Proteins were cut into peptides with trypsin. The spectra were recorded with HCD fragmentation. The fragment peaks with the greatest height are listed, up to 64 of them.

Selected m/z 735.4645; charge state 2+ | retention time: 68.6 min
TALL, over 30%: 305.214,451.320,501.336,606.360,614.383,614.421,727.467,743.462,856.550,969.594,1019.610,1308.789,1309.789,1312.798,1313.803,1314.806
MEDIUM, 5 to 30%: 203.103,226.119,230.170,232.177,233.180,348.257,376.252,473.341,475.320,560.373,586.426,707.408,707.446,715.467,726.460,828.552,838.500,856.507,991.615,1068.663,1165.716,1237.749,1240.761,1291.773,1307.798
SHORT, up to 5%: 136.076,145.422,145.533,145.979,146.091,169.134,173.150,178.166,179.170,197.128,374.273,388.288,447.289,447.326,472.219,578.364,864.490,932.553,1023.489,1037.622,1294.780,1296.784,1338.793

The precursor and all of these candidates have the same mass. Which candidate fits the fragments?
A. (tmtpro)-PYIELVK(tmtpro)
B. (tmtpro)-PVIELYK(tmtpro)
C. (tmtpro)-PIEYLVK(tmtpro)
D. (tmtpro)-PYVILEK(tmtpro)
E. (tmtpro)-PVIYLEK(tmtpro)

B.

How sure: 0.99
Ions assigned:
| m/z | ion |
|---|---|
| 136.076 | imm(Y) |
| 305.214 | whole tag |
| 374.273 | a1 |
| 451.320 | y1 |
| 473.341 | a2 |
| 501.336 | b2 |
| 586.426 | a3 |
| 614.383 | y2 |
| 614.421 | b3 |
| 715.467 | a4 |
| 726.460 | precursor-18(2+) |
| 727.467 | y3 |
| 743.462 | b4 |
| 828.552 | a5 |
| 838.500 | y4-18 |
| 856.507 | y4 |
| 856.550 | b5 |
| 969.594 | y5 |
| 991.615 | a6 |
| 1019.610 | b6 |
| 1068.663 | y6 |